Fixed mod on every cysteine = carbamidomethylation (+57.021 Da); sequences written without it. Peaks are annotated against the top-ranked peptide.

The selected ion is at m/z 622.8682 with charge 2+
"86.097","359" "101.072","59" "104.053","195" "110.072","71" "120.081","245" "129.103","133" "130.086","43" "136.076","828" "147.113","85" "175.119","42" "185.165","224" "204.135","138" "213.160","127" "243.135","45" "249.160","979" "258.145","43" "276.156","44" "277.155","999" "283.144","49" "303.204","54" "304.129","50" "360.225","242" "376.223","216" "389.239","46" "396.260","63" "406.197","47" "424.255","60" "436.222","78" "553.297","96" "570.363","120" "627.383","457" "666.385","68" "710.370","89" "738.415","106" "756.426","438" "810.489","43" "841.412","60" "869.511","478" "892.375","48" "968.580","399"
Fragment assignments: 147.11 -> y1, 204.14 -> y2, 303.20 -> y3, 360.23 -> y4, 570.36 -> y6, 627.38 -> y7, 756.43 -> y8, 869.51 -> y9, 968.58 -> y10, 277.16 -> b2, 376.22 -> b3, 129.10 -> y1-H2O, 130.09 -> y1-NH3, 738.42 -> y8-H2O, 249.16 -> a2, 185.17 -> internal LV-CO, 213.16 -> internal LV, 243.14 -> internal IE, 424.26 -> internal PIGVG, 86.10 -> L/I immonium, 136.08 -> Y immonium
Top hit: YLVIEGPIGVGK [99%]
Modifications: none | Elemental formula: C59H97N13O16 | Precursor error: +3.4 ppm | Backbone bonds with an ion: 9 of 11 | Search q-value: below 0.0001 | Neutral mass: 1243.722 Da | Residues the ladder does not order: Y1-L2, P7-I8

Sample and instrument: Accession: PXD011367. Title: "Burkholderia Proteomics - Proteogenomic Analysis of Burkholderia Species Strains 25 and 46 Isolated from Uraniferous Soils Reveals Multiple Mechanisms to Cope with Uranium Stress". Sample organism: Burkholderia sp. H5.7(2011). The sample: strain: SRS-46; genome: SAMN08567954; material: cells; treatment: uranyl nitrate; dose: 1000 µM uranium; time: 1 day; medium: 4 M medium with 0.04% yeast extract. The proteins underwent trypsin digestion. Mass spectrometer used: Q Exactive.